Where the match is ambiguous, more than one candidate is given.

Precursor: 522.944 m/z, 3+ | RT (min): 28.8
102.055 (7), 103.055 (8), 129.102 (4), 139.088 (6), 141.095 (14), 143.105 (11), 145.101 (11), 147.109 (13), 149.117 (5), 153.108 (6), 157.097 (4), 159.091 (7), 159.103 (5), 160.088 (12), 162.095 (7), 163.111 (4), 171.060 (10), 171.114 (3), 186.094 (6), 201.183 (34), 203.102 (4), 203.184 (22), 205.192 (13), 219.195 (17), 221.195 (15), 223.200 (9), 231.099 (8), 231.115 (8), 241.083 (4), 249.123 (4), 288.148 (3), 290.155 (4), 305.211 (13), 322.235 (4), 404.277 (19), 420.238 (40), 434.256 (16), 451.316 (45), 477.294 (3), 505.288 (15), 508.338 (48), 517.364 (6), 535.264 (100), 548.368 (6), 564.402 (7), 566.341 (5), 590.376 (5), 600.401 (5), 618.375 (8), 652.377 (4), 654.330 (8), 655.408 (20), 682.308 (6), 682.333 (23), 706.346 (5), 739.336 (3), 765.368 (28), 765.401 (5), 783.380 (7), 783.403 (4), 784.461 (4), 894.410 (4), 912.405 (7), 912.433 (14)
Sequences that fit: {"(itraq8)-DDFTEFGK(itraq8)": "99%"}
PTMs: an iTRAQ 8-plex tag on the N-terminus and an iTRAQ 8-plex tag on K8
Calculated mass: 1565.8187 Da
Bonds covered: 7 of 7
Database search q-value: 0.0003
Order taken from the database: none
Peak labels: 451.32 (y1) | 508.34 (y2) | 655.41 (y3) | 420.24 (b1) | 535.26 (b2) | 682.33 (b3) | 783.38 (b4) | 765.37 (b4-H2O) | 894.41 (b5-H2O) | 203.10 (internal-TE-CO) | 231.10 (internal-TE) | 249.12 (internal-FT) | 102.06 (immonium E) | 305.21 (tag ion)

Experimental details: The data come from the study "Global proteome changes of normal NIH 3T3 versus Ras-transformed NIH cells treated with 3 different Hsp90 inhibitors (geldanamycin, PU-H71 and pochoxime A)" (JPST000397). The sample is from Mus musculus. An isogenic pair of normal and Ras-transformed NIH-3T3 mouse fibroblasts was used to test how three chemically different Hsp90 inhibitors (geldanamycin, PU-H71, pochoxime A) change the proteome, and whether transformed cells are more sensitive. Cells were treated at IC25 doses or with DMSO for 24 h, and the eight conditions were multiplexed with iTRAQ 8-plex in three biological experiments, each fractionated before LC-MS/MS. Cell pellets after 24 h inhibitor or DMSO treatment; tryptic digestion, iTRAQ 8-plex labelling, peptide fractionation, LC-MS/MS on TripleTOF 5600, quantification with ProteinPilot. The digest was prepared with trypsin. Acquisition instrument: TripleTOF 5600.